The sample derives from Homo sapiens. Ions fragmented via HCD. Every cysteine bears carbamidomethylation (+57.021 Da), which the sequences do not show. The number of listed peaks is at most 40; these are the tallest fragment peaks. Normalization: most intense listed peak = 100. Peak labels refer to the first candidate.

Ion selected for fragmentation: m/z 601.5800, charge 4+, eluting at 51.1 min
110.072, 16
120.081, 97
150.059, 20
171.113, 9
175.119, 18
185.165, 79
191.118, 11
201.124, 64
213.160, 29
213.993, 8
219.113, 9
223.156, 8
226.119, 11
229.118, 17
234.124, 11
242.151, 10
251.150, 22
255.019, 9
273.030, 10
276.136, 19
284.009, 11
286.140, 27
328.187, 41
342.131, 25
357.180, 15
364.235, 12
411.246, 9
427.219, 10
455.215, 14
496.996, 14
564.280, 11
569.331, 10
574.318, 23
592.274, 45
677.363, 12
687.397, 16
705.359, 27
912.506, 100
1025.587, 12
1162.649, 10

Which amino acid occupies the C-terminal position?
Arginine, i.e. R.

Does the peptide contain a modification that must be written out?
No.

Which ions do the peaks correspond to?
175.119 (y1 +R); 411.246 (y3 +VH); 687.397 (y5 +IY); 912.506 (y7 +PQ); 1025.587 (y8 +I); 1162.649 (y9 +H); 213.160 (b2 +IV); 328.187 (b3 +D); 569.331 (b6 +IGA); 185.165 (a2); 171.113 (IG internal); 191.118 (AF-28 internal); 201.124 (DI-28 internal); 219.113 (AF internal); 223.156 (IH-28 internal); 226.119 (PQ internal); 229.118 (DI internal); 242.151 (QI internal); 251.150 (IH internal); 276.136 (GAF internal); 286.140 (DIG internal); 342.131 (PED internal); 357.180 (DIGA internal); 364.235 (IHI internal); 455.215 (PEDI internal); 592.274 (PEDIH internal); 705.359 (PEDIHI internal); 110.072 (imm. H); 120.081 (imm. F)

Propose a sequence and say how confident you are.
IVDIGAFAPEDIHIPQIYVHR
P(correct): 0.90
Other contenders: none in contention

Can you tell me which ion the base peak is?
mz=912.506; ion=y7; description=the last 7 residues (PQIYVHR), charge 1+

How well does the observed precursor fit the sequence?
The error is +6.7 ppm relative to the theoretical m/z of 601.5759.

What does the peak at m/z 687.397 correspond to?
m/z 687.397 corresponds to y5, i.e. the last 5 residues (IYVHR), charge 1+.